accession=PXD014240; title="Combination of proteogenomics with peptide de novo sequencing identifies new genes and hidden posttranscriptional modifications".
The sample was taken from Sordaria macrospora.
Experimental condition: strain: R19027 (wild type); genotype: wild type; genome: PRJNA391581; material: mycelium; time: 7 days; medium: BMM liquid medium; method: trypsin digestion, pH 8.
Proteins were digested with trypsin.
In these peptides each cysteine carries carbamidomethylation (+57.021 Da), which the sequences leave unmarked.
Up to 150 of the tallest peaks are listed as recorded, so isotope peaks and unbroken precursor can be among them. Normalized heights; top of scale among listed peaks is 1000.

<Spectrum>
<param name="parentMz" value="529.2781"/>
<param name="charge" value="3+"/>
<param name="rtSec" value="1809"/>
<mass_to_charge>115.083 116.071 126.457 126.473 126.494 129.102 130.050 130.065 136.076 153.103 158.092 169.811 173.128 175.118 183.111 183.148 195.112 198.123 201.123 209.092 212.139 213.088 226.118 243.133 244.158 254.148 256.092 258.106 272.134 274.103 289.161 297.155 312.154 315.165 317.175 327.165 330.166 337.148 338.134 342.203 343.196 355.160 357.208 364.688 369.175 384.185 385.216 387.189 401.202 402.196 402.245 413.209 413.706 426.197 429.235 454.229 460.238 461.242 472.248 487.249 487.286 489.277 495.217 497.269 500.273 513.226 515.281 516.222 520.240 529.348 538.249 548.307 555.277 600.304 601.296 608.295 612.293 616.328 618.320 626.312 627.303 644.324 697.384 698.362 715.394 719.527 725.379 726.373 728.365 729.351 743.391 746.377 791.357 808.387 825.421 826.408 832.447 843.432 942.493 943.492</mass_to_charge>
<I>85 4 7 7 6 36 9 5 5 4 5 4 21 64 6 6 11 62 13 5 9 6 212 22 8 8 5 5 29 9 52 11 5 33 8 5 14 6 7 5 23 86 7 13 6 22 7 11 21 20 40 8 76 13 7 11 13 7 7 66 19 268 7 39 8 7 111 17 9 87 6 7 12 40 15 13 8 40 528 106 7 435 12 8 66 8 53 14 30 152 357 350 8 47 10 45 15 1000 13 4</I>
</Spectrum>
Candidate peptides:
1. KDASLEVPQESLNR [0.99]
PTMs: none; Molecular formula: C66H112N20O25; Calculated monoisotopic mass: 1584.8107 Da; Mass error: +1.1 ppm; Matched intensity: 83%; Cleavages seen: 11 of 13; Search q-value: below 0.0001; Protein match: Eukaryotic translation initiation factor 3 subunit C (NIP1, A0A8S8ZJD4); Species: Sordaria macrospora; Residues the ladder does not order: K1-A3
Assignments: [(843.43, "y7"), (618.32, "y5"), (644.32, "b6"), (743.39, "b7"), (746.38, "y6"), (489.28, "y4"), (226.12, "b2-H2O"), (515.28, "b5"), (626.31, "b6-H2O"), (355.16, "PQE internal"), (413.71, "y7-NH3^2"), (715.39, "a7"), (175.12, "y1"), (725.38, "b7-H2O"), (289.16, "y2"), (826.41, "y7-NH3"), (616.33, "a6"), (402.25, "y3"), (600.30, "y5-H2O"), (497.27, "b5-H2O"), (315.17, "b3"), (728.37, "y6-H2O"), (272.13, "y2-NH3"), (384.19, "b4-H2O"), (243.13, "LE internal"), (401.20, "ASLE internal"), (173.13, "SL-CO internal"), (402.20, "b4"), (487.29, "a5"), (601.30, "y5-NH3"), (330.17, "SLE internal"), (942.49, "y8"), (364.69, "y6-H2O^2"), (201.12, "SL internal"), (555.28, "PQESL internal"), (297.16, "b3-H2O"), (387.19, "DASL internal"), (454.23, "EVPQ internal"), (825.42, "y7-H2O"), (274.10, "DAS internal"), (413.21, "y7-H2O^2"), (472.25, "y4-NH3"), (627.30, "b6-NH3"), (385.22, "y3-NH3"), (429.24, "SLEV internal"), (183.11, "SL-H2O internal"), (337.15, "PQE-H2O internal"), (342.20, "LEV internal"), (256.09, "DAS-H2O internal"), (312.15, "SLE-H2O internal"), (258.11, "QE internal"), (158.09, "y1-NH3"), (943.49, "y8 iso1")]